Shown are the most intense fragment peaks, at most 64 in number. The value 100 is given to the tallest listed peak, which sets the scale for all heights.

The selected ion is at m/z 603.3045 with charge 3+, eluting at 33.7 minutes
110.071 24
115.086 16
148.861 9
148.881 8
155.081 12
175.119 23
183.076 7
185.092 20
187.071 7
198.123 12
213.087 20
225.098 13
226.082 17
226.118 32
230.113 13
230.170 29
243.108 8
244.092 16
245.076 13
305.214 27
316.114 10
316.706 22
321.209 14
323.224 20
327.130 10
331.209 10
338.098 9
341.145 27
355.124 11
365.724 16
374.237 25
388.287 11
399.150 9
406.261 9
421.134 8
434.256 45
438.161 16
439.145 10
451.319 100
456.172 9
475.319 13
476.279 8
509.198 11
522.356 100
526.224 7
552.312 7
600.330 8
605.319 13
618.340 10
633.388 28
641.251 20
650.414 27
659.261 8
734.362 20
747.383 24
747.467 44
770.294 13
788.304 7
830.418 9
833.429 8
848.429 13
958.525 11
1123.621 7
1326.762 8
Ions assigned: 225.098 (b2-H2O); 226.082 (b2-NH3); 243.108 (b2); 305.214 (cleaved tag); 316.114 (ADE internal); 355.124 (b3-NH3); 365.724 (y4-NH3^2); 374.237 (y4^2); 451.319 (y1); 456.172 (b4-NH3); 522.356 (y2); 526.224 (b5-H2O); 633.388 (y3-NH3); 641.251 (b6-H2O); 650.414 (y3); 659.261 (b6); 747.467 (y4); 770.294 (b7-H2O); 788.304 (b7)
Proposed peptide: QNETADEATTPQAK[+304.2071] 0.99
Chemical formula: C68[13C]7H123N19[15N]2O30 | Calculated mass: 1806.8920 Da | Error: -0.2 ppm | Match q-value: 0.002 | Protein: Nucleolar and coiled-body phosphoprotein 1 (Nolc1, E9Q5C9) | Residues: 591-604 | Protein's organism: Mus musculus | Order not fixed by the main ion series: Q1-N2, E3-D6, A8-T10

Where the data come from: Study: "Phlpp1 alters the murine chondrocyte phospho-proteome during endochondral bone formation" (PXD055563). Biological source: Mus musculus. Sample conditions: material: chondrocytes; extract: total protein (unenriched); fraction: 04. Digestion protease: trypsin. MS instrument: Orbitrap Fusion Lumos.